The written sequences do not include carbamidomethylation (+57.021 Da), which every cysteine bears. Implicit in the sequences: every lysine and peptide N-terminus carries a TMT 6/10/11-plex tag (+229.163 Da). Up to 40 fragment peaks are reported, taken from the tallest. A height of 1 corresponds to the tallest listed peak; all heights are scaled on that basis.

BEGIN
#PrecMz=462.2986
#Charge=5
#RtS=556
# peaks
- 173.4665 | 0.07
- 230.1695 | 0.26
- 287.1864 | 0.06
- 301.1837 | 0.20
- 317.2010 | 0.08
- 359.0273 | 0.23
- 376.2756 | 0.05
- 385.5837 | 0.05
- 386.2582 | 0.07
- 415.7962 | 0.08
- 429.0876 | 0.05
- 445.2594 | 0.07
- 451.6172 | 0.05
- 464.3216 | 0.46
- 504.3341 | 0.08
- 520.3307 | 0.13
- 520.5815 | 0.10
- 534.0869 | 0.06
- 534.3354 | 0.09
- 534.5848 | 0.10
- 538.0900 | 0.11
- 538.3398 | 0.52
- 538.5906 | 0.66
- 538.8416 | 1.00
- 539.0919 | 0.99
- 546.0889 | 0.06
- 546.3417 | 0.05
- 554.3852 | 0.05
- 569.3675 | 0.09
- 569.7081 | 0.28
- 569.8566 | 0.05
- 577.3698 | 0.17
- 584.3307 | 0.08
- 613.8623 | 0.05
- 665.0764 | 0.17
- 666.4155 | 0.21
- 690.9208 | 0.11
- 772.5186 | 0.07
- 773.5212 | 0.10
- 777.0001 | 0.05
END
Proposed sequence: SQRPVKPEPPKK - 99%
Molecular formula: C94[13C]16H187N23[15N]4O25; Calculated monoisotopic mass: 2306.4610 Da; Matched intensity: 30%; Cleavages seen: 8 of 11; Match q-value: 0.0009; Protein match: Putative 60S ribosomal protein (CTHT_0070250, G0SHJ6); Neutral mass: 2306.457 Da; Order not fixed by the main ion series: P4-V5, P7-E8, P10-K11
Peak identities:
376.2756,y(1)
415.7962,y(3)²⁺
464.3216,y(4)²⁺
577.3698,y(6)²⁺
504.3341,y(7)³⁺
569.7081,y(9)³⁺
317.2010,b(1)
445.2594,b(2)
301.1837,b(3)²⁺
385.5837,b(6)³⁺
690.9208,b(8)²⁺
520.3307,y(5)-NH3²⁺
584.3307,b(3)-NH3
554.3852,internal PVK
230.1695,tag ion

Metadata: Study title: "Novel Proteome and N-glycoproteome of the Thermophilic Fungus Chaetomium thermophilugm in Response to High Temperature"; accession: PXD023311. The sample was obtained from Thermochaetoides thermophila. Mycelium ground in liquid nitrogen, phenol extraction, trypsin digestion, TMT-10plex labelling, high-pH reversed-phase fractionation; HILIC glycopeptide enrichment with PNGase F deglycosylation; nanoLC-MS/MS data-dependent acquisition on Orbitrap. Sample conditions: strain: CGMCC 3.17990; material: mycelium; medium: CCM medium; time: 3 days growth; temperature: 30, 50 and 55 °C mixed in one TMT set; fraction: 10. Peptides were generated by digestion with trypsin. Precursors were fragmented using HCD; instrument: Q Exactive Plus.